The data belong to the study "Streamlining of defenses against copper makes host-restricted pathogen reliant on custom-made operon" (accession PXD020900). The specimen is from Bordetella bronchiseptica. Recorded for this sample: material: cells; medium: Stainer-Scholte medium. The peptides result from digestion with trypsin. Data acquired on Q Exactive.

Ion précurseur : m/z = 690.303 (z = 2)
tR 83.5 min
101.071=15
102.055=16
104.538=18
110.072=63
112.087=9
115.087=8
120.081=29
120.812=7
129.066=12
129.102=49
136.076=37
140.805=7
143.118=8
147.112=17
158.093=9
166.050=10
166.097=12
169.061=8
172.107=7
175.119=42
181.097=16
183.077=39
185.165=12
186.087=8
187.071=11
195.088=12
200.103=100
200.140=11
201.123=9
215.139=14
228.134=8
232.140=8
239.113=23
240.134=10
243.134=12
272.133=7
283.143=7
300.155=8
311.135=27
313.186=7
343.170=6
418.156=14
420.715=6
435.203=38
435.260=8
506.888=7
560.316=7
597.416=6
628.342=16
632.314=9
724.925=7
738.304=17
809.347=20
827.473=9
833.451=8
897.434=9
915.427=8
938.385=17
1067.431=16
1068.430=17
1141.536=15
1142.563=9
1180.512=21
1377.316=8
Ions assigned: 175.119 y1 +R | 272.133 y2 +D[-18.0106] | 435.203 y3 +Y | 738.304 y6 +TSD | 809.347 y7 +A | 938.385 y8 +E | 1067.431 y9 +E | 1180.512 y10 +I | 200.103 b2 +AQ | 313.186 b3 +I | 158.093 y1-NH3 | 183.077 b2-NH3 | 172.107 a2 | 101.071 immonium Q | 102.055 immonium E | 112.087 immonium R-NH3 | 136.076 immonium Y | 1068.430 y9 isotope
Candidate sequences:
#1 AQIEEATSDYD[-18.0106]R	good, 90%
PTMs: dehydration on D11; Chemical formula: C57H86N16O24; Monoisotopic mass: 1378.6001 Da; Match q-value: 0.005; Source protein: Chaperonin GroEL (groEL, Q7WNS4); Order not shown by the fragments: A1-Q2, T7-D9